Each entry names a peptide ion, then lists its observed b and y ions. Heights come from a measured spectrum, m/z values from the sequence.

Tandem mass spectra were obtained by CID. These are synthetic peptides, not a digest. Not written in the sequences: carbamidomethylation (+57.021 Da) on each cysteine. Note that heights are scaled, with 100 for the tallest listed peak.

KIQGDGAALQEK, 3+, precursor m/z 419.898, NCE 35
121.597(1) = b2++
138.581(1) = y2++
147.113(5) = y1
202.611(1) = y3++
214.137(1) = b4++
242.186(3) = b2
259.153(36) = y4++
271.650(1) = b5++
276.155(9) = y2
294.671(61) = y5++
300.161(2) = b6++
330.190(6) = y6++
335.680(45) = b7++
358.701(9) = y7++
370.245(8) = b3
371.198(67) = b8++
404.214(60) = y3
416.214(1) = y8++
427.740(14) = b9++
444.725(7) = y9++
491.769(11) = b10++
508.754(3) = y10++
517.298(100) = y4
542.293(9) = b5
556.291(14) = b11++
588.335(82) = y5
599.315(10) = b6
659.372(1) = y6
670.352(32) = b7
716.394(2) = y7
741.389(14) = b8
854.473(1) = b9

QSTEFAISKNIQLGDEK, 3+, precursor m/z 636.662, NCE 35
196.095(1) = y3++
216.098(9) = b2
276.155(45) = y2
281.148(2) = y5++
317.146(1) = b3
345.177(4) = y6++
391.182(4) = y3
401.719(5) = y7++
446.188(8) = b4
448.204(27) = y4
458.740(9) = y8++
496.756(3) = b9++
522.788(21) = y9++
553.777(4) = b10++
561.288(40) = y5
566.304(79) = y10++
593.257(9) = b5
610.320(2) = b11++
622.846(47) = y11++
658.364(100) = y12++
664.294(1) = b6
674.349(4) = b12++
689.346(58) = y6
730.891(2) = b13++
731.899(60) = y13++
759.402(42) = b14++
777.378(4) = b7
796.420(19) = y14++
802.430(15) = y7
816.915(16) = b15++
846.944(41) = y15++
864.410(7) = b8
881.436(14) = b16++
890.460(14) = y16++
916.473(35) = y8
992.505(1) = b9
1044.568(3) = y9
1106.548(1) = b10
1131.600(4) = y10
1219.632(1) = b11
1244.684(1) = y11
1315.722(1) = y12
1347.690(1) = b12
1462.790(1) = y13

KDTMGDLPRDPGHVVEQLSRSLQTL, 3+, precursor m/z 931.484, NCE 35
267.123(1) = b5++
345.177(2) = b3
359.216(1) = y6++
361.208(2) = y3
381.179(1) = b7++
402.732(1) = y7++
429.705(1) = b8++
459.274(1) = y8++
474.292(1) = y4
476.217(2) = b4
507.755(1) = b9++
523.304(1) = y9++
533.239(1) = b5
561.324(1) = y5
565.269(45) = b10++
637.359(1) = y11++
642.306(2) = b12++
648.266(26) = b6
710.836(15) = b13++
717.425(15) = y6
755.423(4) = y13++
760.370(36) = b14++
761.350(16) = b7
804.457(19) = y7
809.904(27) = b15++
832.460(90) = y15++
858.403(4) = b8
874.425(25) = b16++
917.541(12) = y8
938.455(2) = b17++
968.024(2) = y17++
994.997(24) = b18++
1014.504(2) = b9
1016.550(26) = y18++
1038.513(10) = b19++
1045.600(16) = y9
1073.092(75) = y19++
1116.563(16) = b20++
1129.531(100) = b10
1130.606(81) = y20++
1159.117(21) = y21++
1160.079(20) = b21++
1174.643(20) = y10
1216.621(43) = b22++
1226.583(3) = b11
1273.711(25) = y11
1275.161(38) = y23++
1280.651(36) = b23++
1283.605(3) = b12
1332.674(11) = y24++
1372.779(7) = y12
1420.664(2) = b13
1509.838(1) = y13
1519.732(4) = b14
1566.860(1) = y14
1618.801(1) = b15
1663.913(14) = y15
1747.843(1) = b16
1778.940(1) = y16

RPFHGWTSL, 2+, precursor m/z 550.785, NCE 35
219.134(21) = y2
254.161(27) = b2
269.648(2) = b4++
298.159(3) = b5++
320.182(14) = y3
391.198(58) = b6++
401.230(16) = b3
424.208(3) = y7++
441.722(78) = b7++
485.238(100) = b8++
506.261(7) = y4
538.288(54) = b4
563.282(2) = y5
595.310(26) = b5
700.341(19) = y6
781.389(70) = b6
847.410(18) = y7
882.437(28) = b7
944.462(3) = y8
969.469(3) = b8

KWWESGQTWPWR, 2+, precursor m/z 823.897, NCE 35
315.182(10) = b2
361.198(5) = y2
437.222(1) = y6++
458.251(99) = y3
501.261(10) = b3
502.235(10) = b8++
509.249(1) = y8++
573.770(1) = y9++
595.275(1) = b9++
630.303(12) = b4
643.801(1) = b10++
644.330(40) = y4
666.810(4) = y10++
717.336(8) = b5
736.841(1) = b11++
745.378(27) = y5
759.849(43) = y11++
774.357(7) = b6
873.437(11) = y6
902.416(11) = b7
930.458(41) = y7
1003.463(12) = b8
1017.490(85) = y8
1146.533(65) = y9
1189.542(50) = b9
1286.595(2) = b10
1332.612(100) = y10
1472.675(5) = b11
1518.691(35) = y11

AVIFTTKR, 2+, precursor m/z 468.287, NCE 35
171.113(19) = b2
175.119(8) = y1
284.197(17) = b3
303.214(3) = y2
326.692(1) = y5++
381.231(1) = b7++
404.262(17) = y3
431.265(4) = b4
432.769(17) = y7++
505.309(60) = y4
532.313(2) = b5
633.361(1) = b6
652.378(100) = y5
761.456(1) = b7
765.462(62) = y6
864.530(1) = y7

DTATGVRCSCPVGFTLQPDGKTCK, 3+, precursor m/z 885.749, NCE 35
288.119(2) = b3
297.157(1) = y5++
307.143(2) = y2
351.182(2) = b7++
389.167(1) = b4
403.197(4) = y7++
408.191(4) = y3
431.198(1) = b8++
446.188(1) = b5
467.227(1) = y8++
523.769(3) = y9++
536.286(2) = y4
545.257(3) = b6
554.729(3) = b10++
574.292(5) = y10++
593.308(15) = y5
603.255(3) = b11++
647.827(4) = y11++
652.790(6) = b12++
676.337(12) = y12++
681.300(6) = b13++
701.358(7) = b7
708.334(5) = y6
754.835(10) = b14++
774.398(17) = y14++
805.359(100) = b15++
805.387(100) = y7
854.413(11) = y15++
861.388(11) = b8
861.901(11) = b16++
897.929(3) = y16++
925.930(8) = b17++
933.446(6) = y8
948.420(7) = b9
974.456(3) = b18++
977.945(3) = y17++
1031.970(4) = b19++
1046.530(17) = y9
1055.995(6) = y18++
1060.480(1) = b20++
1105.529(3) = y19++
1108.451(36) = b10
1124.528(3) = b21++
1134.040(7) = y20++
1147.578(16) = y10
1175.052(3) = b22++
1184.564(7) = y21++
1205.504(2) = b11
1220.083(5) = y22++
1255.067(11) = b23++
1270.606(1) = y23++
1294.646(5) = y11
1304.572(22) = b12
1351.667(13) = y12
1361.594(7) = b13
1450.736(1) = y13
1508.662(7) = b14
1547.789(2) = y14
1609.710(3) = b15
1722.794(2) = b16
1850.852(2) = b17

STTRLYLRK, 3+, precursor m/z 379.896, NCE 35
147.113(1) = y1
152.111(1) = y2++
189.087(6) = b2
208.653(1) = y3++
223.622(1) = b4++
280.164(1) = b5++
290.135(2) = b3
290.184(2) = y4++
303.214(1) = y2
346.726(1) = y5++
361.695(1) = b6++
416.298(8) = y3
418.237(1) = b7++
424.777(3) = y6++
446.236(2) = b4
475.301(100) = y7++
496.288(6) = b8++
525.825(12) = y8++
559.320(2) = b5
579.361(2) = y4
692.445(1) = y5
722.383(1) = b6
835.467(1) = b7

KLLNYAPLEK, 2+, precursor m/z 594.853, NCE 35
242.186(9) = b2
276.155(10) = y2
279.168(1) = y5++
316.692(1) = b5++
352.211(2) = b6++
355.270(12) = b3
360.700(1) = y6++
389.239(4) = y3
400.737(3) = b7++
417.721(2) = y7++
457.279(1) = b8++
469.313(5) = b4
474.263(2) = y8++
486.292(70) = y4
521.800(1) = b9++
530.805(2) = y9++
557.329(45) = y5
632.377(13) = b5
703.414(36) = b6
720.393(38) = y6
800.466(3) = b7
834.436(61) = y7
913.551(27) = b8
947.520(100) = y8
1042.593(40) = b9
1060.604(68) = y9